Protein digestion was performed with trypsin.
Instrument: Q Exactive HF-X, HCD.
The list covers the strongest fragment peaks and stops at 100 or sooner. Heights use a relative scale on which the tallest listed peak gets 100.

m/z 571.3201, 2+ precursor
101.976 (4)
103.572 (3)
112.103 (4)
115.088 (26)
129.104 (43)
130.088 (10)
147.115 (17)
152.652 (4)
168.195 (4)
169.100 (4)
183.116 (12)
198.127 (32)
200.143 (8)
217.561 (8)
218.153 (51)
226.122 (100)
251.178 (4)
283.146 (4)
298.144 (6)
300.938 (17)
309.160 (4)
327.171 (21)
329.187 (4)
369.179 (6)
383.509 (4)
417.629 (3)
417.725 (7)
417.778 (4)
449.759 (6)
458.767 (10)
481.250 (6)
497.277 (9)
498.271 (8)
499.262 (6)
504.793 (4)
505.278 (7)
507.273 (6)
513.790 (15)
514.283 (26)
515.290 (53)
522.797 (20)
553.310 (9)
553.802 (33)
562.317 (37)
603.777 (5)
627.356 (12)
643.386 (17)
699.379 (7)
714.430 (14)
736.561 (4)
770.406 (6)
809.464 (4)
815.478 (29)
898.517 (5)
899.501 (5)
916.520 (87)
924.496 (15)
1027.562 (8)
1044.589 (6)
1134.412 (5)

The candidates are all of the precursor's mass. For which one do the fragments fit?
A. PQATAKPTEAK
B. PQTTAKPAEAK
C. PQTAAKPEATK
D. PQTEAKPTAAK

Answer: B
The counts of b and y ions that match are 9 for A, 14 for B, 9 for C and 11 for D.

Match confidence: 99%
Peak annotations: 147.115 (y1) | 218.153 (y2) | 515.290 (y5) | 643.386 (y6) | 714.430 (y7) | 815.478 (y8) | 916.520 (y9) | 458.767 (y9^2) | 1044.589 (y10) | 522.797 (y10^2) | 226.122 (b2) | 327.171 (b3) | 499.262 (b5) | 627.356 (b6) | 924.496 (b9) | 498.271 (b10^2) | 129.104 (y1-H2O) | 130.088 (y1-NH3) | 200.143 (y2-H2O) | 329.187 (y3-H2O) | 497.277 (y5-H2O) | 898.517 (y9-H2O) | 899.501 (y9-NH3) | 449.759 (y9-H2O^2) | 1027.562 (y10-NH3) | 513.790 (y10-H2O^2) | 514.283 (y10-NH3^2) | 309.160 (b3-H2O) | 481.250 (b5-H2O) | 198.127 (a2) | 562.317 (precursor-H2O^2) | 169.100 (int(PA)) | 298.144 (int(PAE))